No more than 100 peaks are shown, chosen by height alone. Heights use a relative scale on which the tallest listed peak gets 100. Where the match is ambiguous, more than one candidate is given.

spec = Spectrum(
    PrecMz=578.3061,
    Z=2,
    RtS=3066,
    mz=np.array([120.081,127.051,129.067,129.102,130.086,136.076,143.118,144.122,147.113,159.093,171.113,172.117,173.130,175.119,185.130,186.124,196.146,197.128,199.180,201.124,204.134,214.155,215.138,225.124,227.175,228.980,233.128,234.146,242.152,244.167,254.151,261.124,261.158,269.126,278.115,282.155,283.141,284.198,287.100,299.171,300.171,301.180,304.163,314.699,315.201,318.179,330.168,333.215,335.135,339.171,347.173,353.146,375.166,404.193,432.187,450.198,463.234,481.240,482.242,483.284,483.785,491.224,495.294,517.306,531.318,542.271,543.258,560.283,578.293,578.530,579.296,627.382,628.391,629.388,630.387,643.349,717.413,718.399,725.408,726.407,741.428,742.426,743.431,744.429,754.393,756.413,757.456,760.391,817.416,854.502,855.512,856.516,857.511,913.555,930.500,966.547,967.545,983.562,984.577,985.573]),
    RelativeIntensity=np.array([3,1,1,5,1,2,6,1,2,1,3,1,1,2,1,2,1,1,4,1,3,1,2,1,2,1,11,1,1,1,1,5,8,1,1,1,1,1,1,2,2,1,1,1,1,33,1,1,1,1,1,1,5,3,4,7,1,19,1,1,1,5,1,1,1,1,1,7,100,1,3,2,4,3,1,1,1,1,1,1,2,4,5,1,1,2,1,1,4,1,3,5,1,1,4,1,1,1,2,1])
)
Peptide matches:
1. GDNIIFYVSK - 0.90
Elemental formula: C54H82N12O16
Theoretical neutral mass: 1154.5972 Da
Bonds covered: 6 of 9
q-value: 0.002
Neutral mass: 1154.598 Da
Fragment annotation: 147.113 [y1+]; 234.146 [y2+]; 333.215 [y3+]; 643.349 [y5+]; 983.562 [y8+]; 287.100 [b3+]; 129.102 [y1-H2O+]; 130.086 [y1-NH3+]; 483.284 [y8-H2O++]; 120.081 [imm. F]; 136.076 [imm. Y]

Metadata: Sample details: organism: Metallosphaera javensis; material: whole cells; treatment: none (host monoculture). Proteins were cut into peptides with trypsin. Note that the data were acquired on Orbitrap Exploris 480 with HCD fragmentation.